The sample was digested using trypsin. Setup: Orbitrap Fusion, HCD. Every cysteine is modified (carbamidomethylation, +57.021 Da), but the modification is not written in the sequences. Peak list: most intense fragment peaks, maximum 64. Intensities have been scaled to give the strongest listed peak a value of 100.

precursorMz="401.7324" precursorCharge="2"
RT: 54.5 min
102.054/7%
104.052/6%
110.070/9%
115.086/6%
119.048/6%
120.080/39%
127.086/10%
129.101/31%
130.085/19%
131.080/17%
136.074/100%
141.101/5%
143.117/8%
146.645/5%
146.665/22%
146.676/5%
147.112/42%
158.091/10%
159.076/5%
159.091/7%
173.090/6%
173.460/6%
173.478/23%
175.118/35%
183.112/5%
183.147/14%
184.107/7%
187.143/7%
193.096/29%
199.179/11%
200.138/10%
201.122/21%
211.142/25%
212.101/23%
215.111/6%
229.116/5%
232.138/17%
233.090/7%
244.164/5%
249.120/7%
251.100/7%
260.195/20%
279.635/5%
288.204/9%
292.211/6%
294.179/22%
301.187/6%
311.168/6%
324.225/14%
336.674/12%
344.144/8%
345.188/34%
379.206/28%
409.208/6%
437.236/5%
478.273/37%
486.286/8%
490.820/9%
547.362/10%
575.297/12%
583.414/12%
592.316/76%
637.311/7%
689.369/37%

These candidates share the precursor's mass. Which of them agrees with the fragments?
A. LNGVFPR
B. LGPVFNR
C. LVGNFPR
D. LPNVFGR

Candidate D. b and y ion matches: 3 for A, 3 for B, 3 for C and 8 for D.

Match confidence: very strong, 99%
Assignments:
y1 175.118
y2 232.138
y3 379.206
y4 478.273
y5 592.316
y6 689.369
y6^2 345.188
b2 211.142
y1-NH3 158.091
y2-NH3 215.111
y6-NH3^2 336.674
a2 183.147
internal-PNV 311.168
immonium F 120.080